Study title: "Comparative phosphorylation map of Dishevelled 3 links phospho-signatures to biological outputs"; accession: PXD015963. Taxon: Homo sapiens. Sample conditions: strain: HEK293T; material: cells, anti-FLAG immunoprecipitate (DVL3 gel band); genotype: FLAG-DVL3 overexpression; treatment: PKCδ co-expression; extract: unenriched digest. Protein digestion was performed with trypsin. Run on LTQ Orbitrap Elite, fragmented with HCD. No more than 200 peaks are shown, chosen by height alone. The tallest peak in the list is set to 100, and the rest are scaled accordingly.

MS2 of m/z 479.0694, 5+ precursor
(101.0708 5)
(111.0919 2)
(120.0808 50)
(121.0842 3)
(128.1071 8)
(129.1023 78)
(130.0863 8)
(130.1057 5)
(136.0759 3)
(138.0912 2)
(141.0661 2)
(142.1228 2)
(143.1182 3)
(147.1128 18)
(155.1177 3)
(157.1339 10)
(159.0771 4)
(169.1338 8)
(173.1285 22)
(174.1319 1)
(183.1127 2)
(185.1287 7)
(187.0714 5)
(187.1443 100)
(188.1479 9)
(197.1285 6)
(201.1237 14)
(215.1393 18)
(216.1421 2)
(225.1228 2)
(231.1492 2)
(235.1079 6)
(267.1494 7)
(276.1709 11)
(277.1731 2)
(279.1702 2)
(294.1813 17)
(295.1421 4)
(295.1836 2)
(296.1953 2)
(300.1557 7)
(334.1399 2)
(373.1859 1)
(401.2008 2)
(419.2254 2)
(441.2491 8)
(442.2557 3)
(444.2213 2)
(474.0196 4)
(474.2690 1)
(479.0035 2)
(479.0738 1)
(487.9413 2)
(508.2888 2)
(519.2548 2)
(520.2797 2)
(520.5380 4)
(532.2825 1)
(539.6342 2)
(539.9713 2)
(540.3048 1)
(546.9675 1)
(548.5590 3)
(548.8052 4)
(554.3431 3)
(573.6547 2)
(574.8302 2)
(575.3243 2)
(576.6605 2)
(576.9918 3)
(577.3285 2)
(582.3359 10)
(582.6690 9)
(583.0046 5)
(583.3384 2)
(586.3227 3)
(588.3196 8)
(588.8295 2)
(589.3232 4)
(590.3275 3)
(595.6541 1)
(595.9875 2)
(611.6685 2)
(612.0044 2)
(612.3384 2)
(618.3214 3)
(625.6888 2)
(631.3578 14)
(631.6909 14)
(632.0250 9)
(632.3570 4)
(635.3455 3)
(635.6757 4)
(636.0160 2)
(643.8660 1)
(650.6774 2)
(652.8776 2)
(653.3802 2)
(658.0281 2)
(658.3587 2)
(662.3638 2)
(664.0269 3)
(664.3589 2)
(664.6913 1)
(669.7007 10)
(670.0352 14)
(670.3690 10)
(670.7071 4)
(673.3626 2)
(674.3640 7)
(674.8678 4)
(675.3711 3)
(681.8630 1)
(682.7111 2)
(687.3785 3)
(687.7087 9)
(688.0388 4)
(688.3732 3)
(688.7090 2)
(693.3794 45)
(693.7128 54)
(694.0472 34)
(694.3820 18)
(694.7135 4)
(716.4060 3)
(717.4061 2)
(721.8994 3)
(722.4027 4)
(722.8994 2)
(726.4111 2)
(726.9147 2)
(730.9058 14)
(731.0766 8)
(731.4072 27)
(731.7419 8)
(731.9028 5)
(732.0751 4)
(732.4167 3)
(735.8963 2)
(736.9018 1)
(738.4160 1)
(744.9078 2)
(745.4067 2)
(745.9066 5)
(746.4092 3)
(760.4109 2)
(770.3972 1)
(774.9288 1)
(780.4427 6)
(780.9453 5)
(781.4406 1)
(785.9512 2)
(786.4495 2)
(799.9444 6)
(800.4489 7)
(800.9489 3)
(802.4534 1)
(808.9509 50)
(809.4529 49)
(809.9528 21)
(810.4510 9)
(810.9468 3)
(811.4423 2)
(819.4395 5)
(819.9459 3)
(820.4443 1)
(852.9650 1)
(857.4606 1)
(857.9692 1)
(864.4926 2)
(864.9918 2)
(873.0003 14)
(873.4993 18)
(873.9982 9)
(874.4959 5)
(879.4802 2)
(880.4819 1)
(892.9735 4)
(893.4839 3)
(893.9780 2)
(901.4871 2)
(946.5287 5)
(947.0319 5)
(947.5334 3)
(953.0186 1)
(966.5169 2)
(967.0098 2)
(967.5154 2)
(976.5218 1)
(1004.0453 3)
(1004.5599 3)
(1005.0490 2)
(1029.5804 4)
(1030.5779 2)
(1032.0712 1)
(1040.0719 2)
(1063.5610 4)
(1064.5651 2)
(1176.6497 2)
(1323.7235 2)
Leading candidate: VTLADFKGVLQRPSYKFFFK (prob. 99%)
Calculated monoisotopic mass: 2390.3151 Da
Matched intensity: 77%
Cleavages seen: 17 of 19
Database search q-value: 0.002
Protein: Segment polarity protein dishevelled homolog DVL-3 (DVL3, Q92997)
Location: 28-47
Protein's organism: Homo sapiens
Explained peaks: 187.1443 (TL-CO internal); 129.1023 (y1-H2O); 693.7128 (y17+++ iso1); 808.9509 (y13++); 120.0808 (F immonium); 809.4529 (y13++ iso1); 693.3794 (y17+++); 694.0472 (y17+++ iso2); 173.1285 (a2); 809.9528 (y13++ iso2); 873.4993 (y14++ iso1); 147.1128 (y1); 215.1393 (TL internal); 694.3820 (y17+++ iso3); 294.1813 (y2); 730.9058 (y11++); 873.0003 (y14++); 631.6909 (y15+++ iso1); 670.0352 (y16+++ iso1); 201.1237 (b2); 631.3578 (y15+++); 276.1709 (y2-H2O); 669.7007 (y16+++); 582.3359 (y14+++); 157.1339 (LA-CO internal); 670.3690 (y16+++ iso2); 582.6690 (y14+++ iso1); 188.1479 (TL-CO internal iso1); 810.4510 (y13++ iso3); 873.9982 (y14++ iso2); 632.0250 (y15+++ iso2); 731.0766 (y18+++); 588.3196 (y4); 441.2491 (y3); 130.0863 (y1-NH3); 267.1494 (FF-CO internal); 300.1557 (LAD internal); 800.4489 (y13-H2O++ iso1); 674.3640 (y10++); 185.1287 (LA internal); 197.1285 (TL-H2O internal); 780.4427 (y12++); 799.9444 (y13-H2O++); 101.0708 (Q immonium); 130.1057 (y1-H2O iso1); 947.0319 (y15++ iso1); 583.0046 (y14+++ iso2); 946.5287 (y15++); 187.0714 (AD internal); 874.4959 (y14++ iso3); 780.9453 (y12++ iso1); 674.8678 (y10++ iso1); 722.4027 (y11-H2O++ iso1); 589.3232 (y4 iso1); 670.7071 (y16+++ iso3); 295.1421 (FF internal); 1063.5610 (y8); 159.0771 (AD-CO internal); 632.3570 (y15+++ iso3); 121.0842 (F immonium iso1); 1004.0453 (y16++); 800.9489 (y13-H2O++ iso2); 136.0759 (Y immonium); 675.3711 (y10++ iso2); 716.4060 (y5); 721.8994 (y11-H2O++); 947.5334 (y15++ iso2); 442.2557 (y3 iso1); 590.3275 (y4 iso2); 295.1836 (y2 iso1); 296.1953 (b3-H2O); 864.9918 (y14-NH3++ iso1); 722.8994 (y11-H2O++ iso2); 183.1127 (b2-H2O); 539.9713 (y13+++ iso1); 967.5154 (y7 iso1); 216.1421 (TL internal iso1); 966.5169 (y7); 277.1731 (y2-H2O iso1); 1064.5651 (y8 iso1); 401.2008 (TLAD internal); 539.6342 (y13+++); 864.4926 (y14-NH3++); 583.3384 (y14+++ iso3); 717.4061 (y5 iso1); 334.1399 (ADF internal); 879.4802 (y6); 174.1319 (a2 iso1); 781.4406 (y12++ iso2); 479.0738 (precursor^5); 880.4819 (y6 iso1); 540.3048 (y13+++ iso2); 532.2825 (y8++)